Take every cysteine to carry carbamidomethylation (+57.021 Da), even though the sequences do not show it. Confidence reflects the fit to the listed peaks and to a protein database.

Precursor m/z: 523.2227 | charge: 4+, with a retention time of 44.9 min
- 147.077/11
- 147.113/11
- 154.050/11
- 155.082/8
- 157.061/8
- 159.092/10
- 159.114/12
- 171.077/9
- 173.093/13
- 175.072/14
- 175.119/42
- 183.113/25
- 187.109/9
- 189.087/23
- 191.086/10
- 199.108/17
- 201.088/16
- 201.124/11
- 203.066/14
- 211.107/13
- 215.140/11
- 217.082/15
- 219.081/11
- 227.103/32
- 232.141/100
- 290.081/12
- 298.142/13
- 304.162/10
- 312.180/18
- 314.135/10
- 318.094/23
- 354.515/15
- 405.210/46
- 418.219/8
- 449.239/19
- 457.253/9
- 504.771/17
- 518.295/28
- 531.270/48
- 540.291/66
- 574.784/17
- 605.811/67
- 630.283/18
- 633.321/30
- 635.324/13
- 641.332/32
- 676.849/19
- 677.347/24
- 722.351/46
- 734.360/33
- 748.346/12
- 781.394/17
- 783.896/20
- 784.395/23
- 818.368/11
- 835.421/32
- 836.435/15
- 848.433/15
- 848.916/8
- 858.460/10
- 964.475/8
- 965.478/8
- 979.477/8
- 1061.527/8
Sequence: SECEDGTYSPEISWHHR
Confidence in the match: secure, 99%
Lower-ranked matches: none found
Formula: C88H124N26O32S
Theoretical neutral mass: 2088.8596 Da
Mass error: +1.0 ppm
Bonds covered: 10 of 16
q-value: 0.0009
Termini: one end was not made by the enzyme
Stretches of unproven order: S1-E2, C3-Y8
Fragment ions:
  175.119 y1
  312.180 y2
  449.239 y3
  635.324 y4
  722.351 y5
  835.421 y6
  418.219 y6++
  964.475 y7
  1061.527 y8
  531.270 y8++
  354.515 y8+++
  574.784 y9++
  217.082 b2
  189.087 a2
  314.135 SPE internal
  159.092 immonium W
  965.478 y7 isotope

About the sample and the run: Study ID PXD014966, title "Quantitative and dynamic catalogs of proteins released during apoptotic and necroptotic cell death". The sample comes from Homo sapiens. Recorded for this sample: time: 7 h; method: label-free. enzyme=trypsin. Frag. method: HCD.